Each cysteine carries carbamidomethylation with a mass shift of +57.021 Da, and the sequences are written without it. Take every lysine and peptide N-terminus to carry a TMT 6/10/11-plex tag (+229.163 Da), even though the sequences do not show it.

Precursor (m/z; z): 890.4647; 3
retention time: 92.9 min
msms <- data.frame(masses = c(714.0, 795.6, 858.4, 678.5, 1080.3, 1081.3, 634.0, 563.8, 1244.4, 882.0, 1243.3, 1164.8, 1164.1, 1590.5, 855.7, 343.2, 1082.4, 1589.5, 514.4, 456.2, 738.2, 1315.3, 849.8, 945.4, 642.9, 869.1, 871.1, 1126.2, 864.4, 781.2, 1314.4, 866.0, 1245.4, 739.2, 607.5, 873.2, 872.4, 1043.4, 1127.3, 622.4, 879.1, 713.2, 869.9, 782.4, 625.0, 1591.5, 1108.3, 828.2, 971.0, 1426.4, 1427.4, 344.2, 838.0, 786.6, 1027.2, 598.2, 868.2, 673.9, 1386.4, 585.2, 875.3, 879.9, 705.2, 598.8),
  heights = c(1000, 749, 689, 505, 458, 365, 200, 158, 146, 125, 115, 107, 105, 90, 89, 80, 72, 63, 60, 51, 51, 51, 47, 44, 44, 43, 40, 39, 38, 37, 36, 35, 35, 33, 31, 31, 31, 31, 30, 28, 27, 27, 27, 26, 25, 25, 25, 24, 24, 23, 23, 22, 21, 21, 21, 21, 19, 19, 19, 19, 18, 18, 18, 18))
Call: AAGPQSSGAAVSAAAYPDSPVELPAR
Probability correct: 90%
Alternatives: nothing close
Molecular formula: C113[13C]4H186N31[15N]O39 | Error: +2.4 ppm | Share of listed intensity explained: 60% | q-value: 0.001 | Protein match: Transmembrane protein 42 (Tmem42, Q9CR22) | Protein's organism: Mus musculus | Order not fixed by the main ion series: A1-S7, G8-A10, S12-A14, P17-S19, P20-V21, P24-R26
Marked peaks:
mz,ion
343.2,y3
456.2,y4
563.8,b11^2+
585.2,y5
678.5,b14^2+
714.0,b15^2+
781.2,y7
795.6,b16^2+
828.2,b7
1027.2,b10
1080.3,y10
1081.3,y10 13C
1108.3,b11-H2O
1126.2,b11
1127.3,b11 13C
1164.1,b23^2+
1243.3,y11
1314.4,y12
1426.4,b15
1427.4,b15 13C
1589.5,b16

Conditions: The sample material stems from Mus musculus. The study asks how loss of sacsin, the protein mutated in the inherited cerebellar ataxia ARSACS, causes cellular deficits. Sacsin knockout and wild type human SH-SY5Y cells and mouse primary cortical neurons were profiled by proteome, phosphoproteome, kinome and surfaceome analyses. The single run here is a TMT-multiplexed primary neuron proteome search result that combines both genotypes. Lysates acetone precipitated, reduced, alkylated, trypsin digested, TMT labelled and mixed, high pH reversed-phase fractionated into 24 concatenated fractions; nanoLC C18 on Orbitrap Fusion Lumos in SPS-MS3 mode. Protein cleavage by trypsin. Frag. method: CID. Fragment masses are of low resolution, good to about 0.5 m/z.